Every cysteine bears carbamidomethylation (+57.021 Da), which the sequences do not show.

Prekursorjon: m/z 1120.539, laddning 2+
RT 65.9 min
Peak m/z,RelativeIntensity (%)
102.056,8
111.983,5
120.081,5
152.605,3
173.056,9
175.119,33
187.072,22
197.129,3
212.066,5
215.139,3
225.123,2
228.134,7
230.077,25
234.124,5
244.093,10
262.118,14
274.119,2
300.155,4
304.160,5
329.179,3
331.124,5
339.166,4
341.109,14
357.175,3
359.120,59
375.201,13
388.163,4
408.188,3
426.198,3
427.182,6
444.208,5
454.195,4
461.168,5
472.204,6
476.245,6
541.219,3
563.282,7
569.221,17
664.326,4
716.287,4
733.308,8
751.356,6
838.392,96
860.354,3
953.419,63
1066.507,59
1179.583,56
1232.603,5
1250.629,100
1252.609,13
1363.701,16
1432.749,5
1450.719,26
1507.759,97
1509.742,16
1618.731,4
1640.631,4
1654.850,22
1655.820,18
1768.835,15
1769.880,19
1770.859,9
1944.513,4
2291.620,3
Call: DGGEINFGSIALIDSSTSTAER, probability 0.99
Theoretical neutral mass: 2239.0604 Da; Bonds covered: 20 of 21; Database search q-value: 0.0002; From protein: Peptidase M16 domain-containing protein (TPE_0593, S6A825); Residues the ladder does not order: D1-G2
Ions assigned:
y1 175.119
y2 304.160
y3 375.201
y4 476.245
y5 563.282
y6 664.326
y7 751.356
y8 838.392
y9 953.419
y10 1066.507
y11 1179.583
y12 1250.629
y13 1363.701
y14 1450.719
y15 1507.759
y16 1654.850
b2 173.056
b3 230.077
b4 359.120
b5 472.204
b7 733.308
y12-H2O 1232.603
y14-H2O 1432.749
b3-H2O 212.066
b4-H2O 341.109
b5-H2O 454.195
b6-NH3 569.221
b7-NH3 716.287
b9-NH3 860.354
a4 331.124
a5 444.208
GE internal 187.072
IN internal 228.134
NF-CO internal 234.124
GGE internal 244.093
NF internal 262.118
GEI internal 300.155
EIN-H2O internal 339.166
EIN internal 357.175
imm. E 102.056
imm. F 120.081

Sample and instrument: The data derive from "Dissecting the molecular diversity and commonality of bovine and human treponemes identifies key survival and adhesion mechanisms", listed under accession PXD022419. Experimental condition: organism: Treponema pedis; material: cell pellet. Digestion was done with trypsin. MS/MS acquired on Q Exactive.